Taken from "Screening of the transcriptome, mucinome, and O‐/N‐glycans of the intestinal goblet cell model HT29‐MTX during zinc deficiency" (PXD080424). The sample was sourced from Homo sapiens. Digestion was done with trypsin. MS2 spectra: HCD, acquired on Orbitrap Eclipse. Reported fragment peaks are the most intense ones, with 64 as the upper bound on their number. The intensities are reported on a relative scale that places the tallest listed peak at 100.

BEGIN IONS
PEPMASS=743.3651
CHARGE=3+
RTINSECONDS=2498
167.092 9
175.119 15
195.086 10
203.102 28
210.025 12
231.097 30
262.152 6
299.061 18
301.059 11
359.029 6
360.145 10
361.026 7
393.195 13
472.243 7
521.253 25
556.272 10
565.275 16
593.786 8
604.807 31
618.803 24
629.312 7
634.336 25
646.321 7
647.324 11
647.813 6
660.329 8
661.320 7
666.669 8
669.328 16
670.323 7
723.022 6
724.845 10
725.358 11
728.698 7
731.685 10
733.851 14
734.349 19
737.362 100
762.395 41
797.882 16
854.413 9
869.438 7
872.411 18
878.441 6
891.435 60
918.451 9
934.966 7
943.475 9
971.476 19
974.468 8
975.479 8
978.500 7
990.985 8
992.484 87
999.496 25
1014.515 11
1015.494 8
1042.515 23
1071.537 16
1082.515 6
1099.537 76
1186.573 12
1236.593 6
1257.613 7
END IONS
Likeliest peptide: TEELNREVAGHTEQLQMSR (prob. 99%)
PTMs: none; Molecular formula: C90H150N30O34S; Calculated mass: 2227.0651 Da; Matched intensity: 83%; Backbone bonds with an ion: 15 of 18; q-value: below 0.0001; Neutral mass: 2227.073 Da; Order not fixed by the main ion series: T1-E2, N5-E7
Fragment ions:
ion	m/z
prec-H2O+++	737.362
y8+	992.484
b10+	1099.537
y7+	891.435
y6+	762.395
b2+	231.097
a2+	203.102
y17++	999.496
y5+	634.336
y4+	521.253
b11++	618.803
b9+	1042.515
b8+	971.476
y13-H2O++	734.349
b7+	872.411
b12++	669.328
b14++	797.882
y9++	565.275
y1+	175.119
b13++	733.851
y3+	393.195
y10+	1186.573
b6-H2O+	725.358
int(GH)	195.086
b13-H2O++	724.845
b3+	360.145
y9-H2O++	556.272
b15++	854.413
int(GH-CO)	167.092
b16++	918.451
y17-NH3++	990.985
y17+++	666.669
y8-H2O+ M+1	975.479
y10++	593.786
b12-H2O++	660.329
y8-H2O+	974.468
y12-NH3++	670.323
y16++	934.966
y11++	629.312
int(TEQL)	472.243
y11+	1257.613
y15-H2O++	869.438
y15++	878.441
b11+	1236.593
y2+	262.152
b10-NH3+	1082.515